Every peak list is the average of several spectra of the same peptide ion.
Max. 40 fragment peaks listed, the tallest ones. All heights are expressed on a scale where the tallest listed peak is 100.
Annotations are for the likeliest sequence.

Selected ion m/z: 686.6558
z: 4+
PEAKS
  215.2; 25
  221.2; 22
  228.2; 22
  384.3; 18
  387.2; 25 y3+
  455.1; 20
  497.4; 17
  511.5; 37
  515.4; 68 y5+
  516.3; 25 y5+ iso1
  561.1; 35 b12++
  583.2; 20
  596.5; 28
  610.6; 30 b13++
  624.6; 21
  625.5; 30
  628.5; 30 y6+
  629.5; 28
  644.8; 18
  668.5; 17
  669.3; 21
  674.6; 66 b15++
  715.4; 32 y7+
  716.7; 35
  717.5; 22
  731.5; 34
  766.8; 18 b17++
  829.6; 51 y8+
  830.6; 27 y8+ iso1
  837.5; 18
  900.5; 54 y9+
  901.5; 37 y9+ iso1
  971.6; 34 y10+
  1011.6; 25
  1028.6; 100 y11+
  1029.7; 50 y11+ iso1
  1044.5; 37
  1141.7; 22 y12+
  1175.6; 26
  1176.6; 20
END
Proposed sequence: VPPAKVMVIGAGVAGLAAIGAANSLGAIVR 0.90
PTMs: none | Elemental formula: C123H215N35O33S | Backbone bonds with an ion: 13 of 29 | From protein: NAD(P) transhydrogenase subunit alpha (pntA, P07001)

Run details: Origin (species): Escherichia coli. Fragmentation used: HCD. Fragment tolerance: 0.5 m/z.